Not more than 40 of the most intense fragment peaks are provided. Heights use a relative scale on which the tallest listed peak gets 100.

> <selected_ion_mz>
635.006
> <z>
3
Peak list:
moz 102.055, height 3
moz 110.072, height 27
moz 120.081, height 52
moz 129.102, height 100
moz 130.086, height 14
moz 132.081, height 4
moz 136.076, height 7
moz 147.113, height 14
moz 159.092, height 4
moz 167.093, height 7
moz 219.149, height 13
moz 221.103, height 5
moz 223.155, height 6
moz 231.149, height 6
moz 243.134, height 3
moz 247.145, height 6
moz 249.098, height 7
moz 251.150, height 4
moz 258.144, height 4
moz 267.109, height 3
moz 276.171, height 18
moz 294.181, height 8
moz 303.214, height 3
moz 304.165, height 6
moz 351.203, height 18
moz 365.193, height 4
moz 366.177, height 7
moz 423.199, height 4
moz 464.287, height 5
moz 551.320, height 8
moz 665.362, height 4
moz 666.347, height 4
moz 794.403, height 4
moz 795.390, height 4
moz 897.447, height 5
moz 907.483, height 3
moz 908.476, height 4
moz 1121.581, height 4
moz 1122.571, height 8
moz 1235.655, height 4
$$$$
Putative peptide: [+57.0215]-VFVEHIDVLENSLGFK
Estimated confidence: 65%
Could also be: VFVEH[+57.0215]IDVLENSLGFK (5%)
Localization is not certain.
Peak labels under the best match:
147.113,y(1)
294.181,y(2)
351.203,y(3)
464.287,y(4)
551.320,y(5)
665.362,y(6)
794.403,y(7)
907.483,y(8)
1121.581,y(10)
304.165,b(2)
897.447,b(7)
130.086,y(1)-NH3
129.102,a(1)
276.171,a(2)
219.149,int(FV-CO)
223.155,int(HI-CO)
243.134,int(LE)
247.145,int(FV)
249.098,int(EH-H2O)
251.150,int(HI)
258.144,int(SLG)
267.109,int(EH)
366.177,int(VEH)
102.055,imm(E)
110.072,imm(H)
120.081,imm(F)

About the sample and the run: The sample material stems from Rattus norvegicus. Sample conditions: method: nanoLC-MS/MS, data-dependent acquisition, label-free. Protease for the digest: trypsin.